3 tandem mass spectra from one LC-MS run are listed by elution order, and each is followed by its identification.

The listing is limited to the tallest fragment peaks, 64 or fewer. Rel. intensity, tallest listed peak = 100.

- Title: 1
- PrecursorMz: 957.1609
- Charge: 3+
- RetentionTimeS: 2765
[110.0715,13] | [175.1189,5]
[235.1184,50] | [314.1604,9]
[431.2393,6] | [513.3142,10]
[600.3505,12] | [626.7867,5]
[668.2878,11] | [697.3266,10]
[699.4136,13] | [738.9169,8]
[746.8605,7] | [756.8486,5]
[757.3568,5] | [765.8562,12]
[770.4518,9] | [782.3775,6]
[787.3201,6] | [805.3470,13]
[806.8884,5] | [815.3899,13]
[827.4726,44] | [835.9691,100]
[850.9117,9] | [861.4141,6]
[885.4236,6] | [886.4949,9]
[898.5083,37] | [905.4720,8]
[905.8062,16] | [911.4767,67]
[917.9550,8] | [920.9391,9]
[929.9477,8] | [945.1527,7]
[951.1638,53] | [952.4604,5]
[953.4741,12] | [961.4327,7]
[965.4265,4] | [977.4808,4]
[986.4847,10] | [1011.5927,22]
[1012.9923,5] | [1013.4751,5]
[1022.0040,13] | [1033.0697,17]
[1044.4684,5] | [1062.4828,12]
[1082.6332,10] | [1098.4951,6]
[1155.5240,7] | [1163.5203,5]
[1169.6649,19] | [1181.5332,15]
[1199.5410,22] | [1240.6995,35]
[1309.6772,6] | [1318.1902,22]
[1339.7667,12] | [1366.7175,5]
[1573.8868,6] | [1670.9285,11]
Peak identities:
175.1189  y1 +R
513.3142  y5
600.3505  y6 +S
699.4136  y7 +V
770.4518  y8 +A
827.4726  y9 +G
898.5083  y10 +A
1011.5927  y11 +L
1082.6332  y12 +A
1169.6649  y13 +S
1240.6995  y14 +A
1339.7667  y15 +V
738.9169  y16^2 +H
1573.8868  y17 +P
1670.9285  y18 +P
835.9691  y18^2
886.4949  y19^2 +T
1033.0697  y22^2 +GVH
1318.1902  y27^2
1366.7175  y28^2 +P
911.4767  y28^3
235.1184  b2 +HP
805.3470  b7
961.4327  b9 +GV
1098.4951  b10 +H
1199.5410  b11 +T
697.3266  b13^2 +PP
765.8562  b14^2 +H
815.3899  b15^2 +V
850.9117  b16^2 +A
929.9477  b18^2 +SA
986.4847  b19^2 +L
1022.0040  b20^2 +A
1309.6772  y27-NH3^2
314.1604  b3-H2O
1181.5332  b11-H2O
756.8486  b14-H2O^2
885.4236  b17-H2O^2
920.9391  b18-H2O^2
977.4808  b19-H2O^2
1012.9923  b20-H2O^2
951.1638  precursor-H2O^3
431.2393  int(PPHV)
668.2878  int(PPEQTN(deam))
110.0715  immonium H
757.3568  b14-H2O^2+i
Potential peptides:
#1 HPPEQTN(deam)GVHTPPHVASALAGAVSPGALR [fairly confident, 95%]
PTMs: deamidation on N7
Elemental formula: C125H197N39O39
Precursor mass error: -0.8 ppm
Precursor neutral mass: 2868.461 Da

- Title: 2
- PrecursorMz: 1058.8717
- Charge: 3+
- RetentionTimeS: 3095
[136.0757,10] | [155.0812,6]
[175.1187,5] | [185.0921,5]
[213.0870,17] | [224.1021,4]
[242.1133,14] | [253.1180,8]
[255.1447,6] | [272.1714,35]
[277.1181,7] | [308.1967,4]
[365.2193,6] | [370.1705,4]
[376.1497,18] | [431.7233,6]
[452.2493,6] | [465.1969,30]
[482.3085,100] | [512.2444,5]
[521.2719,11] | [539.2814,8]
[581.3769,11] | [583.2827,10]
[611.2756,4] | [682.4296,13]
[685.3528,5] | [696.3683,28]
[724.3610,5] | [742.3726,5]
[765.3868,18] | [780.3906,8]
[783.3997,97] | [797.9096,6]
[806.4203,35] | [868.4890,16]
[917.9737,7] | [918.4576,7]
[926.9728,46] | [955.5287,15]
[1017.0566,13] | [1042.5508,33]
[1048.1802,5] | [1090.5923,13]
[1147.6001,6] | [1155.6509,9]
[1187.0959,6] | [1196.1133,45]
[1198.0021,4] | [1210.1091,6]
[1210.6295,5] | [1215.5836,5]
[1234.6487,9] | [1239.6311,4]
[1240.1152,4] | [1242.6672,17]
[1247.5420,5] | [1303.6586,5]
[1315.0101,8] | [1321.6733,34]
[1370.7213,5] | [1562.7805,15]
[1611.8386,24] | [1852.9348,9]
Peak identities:
175.1187  y1 +R
272.1714  y2 +P
482.3085  y4 +PI
581.3769  y5 +V
682.4296  y6 +T
868.4890  y8 +GE
955.5287  y9 +S
1042.5508  y10 +S
1242.6672  y12 +SL
1370.7213  y13 +Q
1611.8386  y16 +PGS
806.4203  y16^2
1852.9348  y19 +PGS
926.9728  y19^2
1196.1133  y25^2
1239.6311  y26^2 +S
255.1447  y2-NH3
797.9096  y16-NH3^2
917.9737  y19-H2O^2
918.4576  y19-NH3^2
1187.0959  y25-H2O^2
155.0812  int(PG)
185.0921  int(PS)
224.1021  int(SPG-H2O)
242.1133  int(SPG)
308.1967  int(PPL)
365.2193  int(PPLG)
370.1705  int(PGSQ)
452.2493  int(PPLGS)
539.2814  int(PPLGSS)
Potential peptides:
#1 (ac)-GPSASAALSPPLGSSPGSPGSQSLSSGETVPIPR [fairly confident, 90%]
PTMs: acetylation on the N-terminus
Elemental formula: C135H220N38O50
Precursor mass error: +2.9 ppm
Precursor neutral mass: 3173.593 Da

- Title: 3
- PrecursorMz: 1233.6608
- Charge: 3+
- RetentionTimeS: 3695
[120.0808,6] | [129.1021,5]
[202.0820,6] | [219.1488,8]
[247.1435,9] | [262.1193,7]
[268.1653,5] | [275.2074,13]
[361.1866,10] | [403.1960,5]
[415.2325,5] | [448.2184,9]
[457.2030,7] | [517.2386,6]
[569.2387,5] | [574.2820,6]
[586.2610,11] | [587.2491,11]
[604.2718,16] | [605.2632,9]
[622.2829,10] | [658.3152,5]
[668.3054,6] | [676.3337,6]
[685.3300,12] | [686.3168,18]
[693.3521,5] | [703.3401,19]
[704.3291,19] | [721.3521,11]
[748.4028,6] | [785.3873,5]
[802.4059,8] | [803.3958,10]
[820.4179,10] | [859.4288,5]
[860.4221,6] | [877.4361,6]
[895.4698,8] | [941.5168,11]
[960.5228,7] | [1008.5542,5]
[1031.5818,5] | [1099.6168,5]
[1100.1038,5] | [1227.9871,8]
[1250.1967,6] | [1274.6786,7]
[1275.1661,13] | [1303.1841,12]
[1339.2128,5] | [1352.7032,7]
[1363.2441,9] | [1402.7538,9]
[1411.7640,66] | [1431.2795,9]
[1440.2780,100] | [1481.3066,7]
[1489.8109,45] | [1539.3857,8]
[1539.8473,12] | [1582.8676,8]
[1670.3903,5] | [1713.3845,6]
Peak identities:
275.2074  y2 +KK
748.4028  y7
895.4698  y8 +F
1008.5542  y9 +I
1099.6168  y20^2
1250.1967  y23^2 +TSL
1363.2441  y25^2 +PE
1411.7640  y26^2 +P
1440.2780  y27^2 +G
1489.8109  y28^2 +V
1582.8676  y30^2 +SV
247.1435  b2 +VF
361.1866  b3 +N
448.2184  b4 +S
622.2829  b6 +SS
721.3521  b7 +V
820.4179  b8 +V
877.4361  b9 +G
1402.7538  b27^2
129.1021  y1-H2O
1431.2795  y27-H2O^2
1481.3066  y28-NH3^2
517.2386  b5-H2O
604.2718  b6-H2O
703.3401  b7-H2O
704.3291  b7-NH3
802.4059  b8-H2O
803.3958  b8-NH3
859.4288  b9-H2O
860.4221  b9-NH3
219.1488  a2
693.3521  a7
1227.9871  precursor-NH3^3
202.0820  int(NS)
262.1193  int(FN)
120.0808  immonium F
Potential peptides:
#1 VFNSSSVVGPPETSLHTVVQGRGELIIFGGLMDKK [fairly confident, 90%]
PTMs: none
Elemental formula: C165H268N44O50S
Precursor mass error: +2.8 ppm
Precursor neutral mass: 3697.961 Da

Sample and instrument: The sample was taken from Homo sapiens. Peptides were produced with trypsin as the protease. The data were collected using HCD fragmentation.